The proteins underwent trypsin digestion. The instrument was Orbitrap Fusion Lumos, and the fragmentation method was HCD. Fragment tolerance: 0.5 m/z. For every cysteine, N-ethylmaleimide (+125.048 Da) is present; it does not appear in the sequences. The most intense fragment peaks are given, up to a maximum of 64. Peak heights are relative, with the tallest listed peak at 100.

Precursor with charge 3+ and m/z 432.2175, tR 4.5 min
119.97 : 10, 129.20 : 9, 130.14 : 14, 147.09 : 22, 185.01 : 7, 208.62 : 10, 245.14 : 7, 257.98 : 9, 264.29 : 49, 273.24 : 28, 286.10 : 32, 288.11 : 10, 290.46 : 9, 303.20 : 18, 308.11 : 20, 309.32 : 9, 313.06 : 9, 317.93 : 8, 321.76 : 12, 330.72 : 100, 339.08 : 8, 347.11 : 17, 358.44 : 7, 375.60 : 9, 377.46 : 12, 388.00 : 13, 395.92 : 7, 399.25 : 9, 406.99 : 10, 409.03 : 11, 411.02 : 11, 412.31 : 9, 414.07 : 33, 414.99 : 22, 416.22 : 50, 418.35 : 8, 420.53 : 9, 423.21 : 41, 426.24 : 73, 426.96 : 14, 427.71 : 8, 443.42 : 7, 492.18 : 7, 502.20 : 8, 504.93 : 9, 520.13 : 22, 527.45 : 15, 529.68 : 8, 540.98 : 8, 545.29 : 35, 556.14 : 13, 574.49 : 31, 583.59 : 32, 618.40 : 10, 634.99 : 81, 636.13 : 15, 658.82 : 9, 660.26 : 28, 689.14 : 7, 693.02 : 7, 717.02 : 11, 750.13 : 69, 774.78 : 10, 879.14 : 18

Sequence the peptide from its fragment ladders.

Charge 3+ and m/z 432.2175 put the neutral mass of the precursor at 1293.631 Da.

y ions: C-terminus first, starting mass water plus a proton (19.018):
y1 147.09: +128.07 = K/Q
y2 303.20: +156.11 = R
y3 416.22: +113.02 = L/I
y4 545.29: +129.07 = E
y5 660.26: +114.97 = D
Last y ion to whole peptide (MH+): 634.38 = a gap, not read here

The b-ion series, read from the N-terminus, with a start of 1.007 (one proton):
b2 286.10: +285.09 = a mass that would fit C(+125.05) + G, or E + R, or V + W
b4 520.13: +234.03 = a mass that would fit A + Y, or F + S, or H + P, or M(+15.99) + S
b5 634.99: +114.86 = D
b6 750.13: +115.14 = D
b7 879.14: +129.01 = E
Gap between the last b ion and the whole peptide (MH+, less water): 397.49 = a gap, not read here

From these steps alone: [285.09][234.03]DDELR(K/Q). Read L as L or I.

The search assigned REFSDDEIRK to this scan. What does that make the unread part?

285.09 = RE (calculated 285.144)
234.03 = FS (calculated 234.100)
Calculated mass 1293.631 Da; observed 1293.631 Da.

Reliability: very strong, 99%
What each peak is: imm(F) = 119.97, y1 = 147.09, a2 = 257.98, y4^2 = 273.24, b2 = 286.10, y2 = 303.20, b5^2 = 317.93, y5^2 = 330.72, b6^2 = 375.60, y6^2 = 388.00, y3-NH3 = 399.25, y3 = 416.22, parent-H2O^3 = 426.24, a4 = 492.18, b4-H2O = 502.20, b4 = 520.13, y4 = 545.29, b9^2 = 574.49, b5 = 634.99, b5 M+1 = 636.13, y5 = 660.26, b6 = 750.13, b7 = 879.14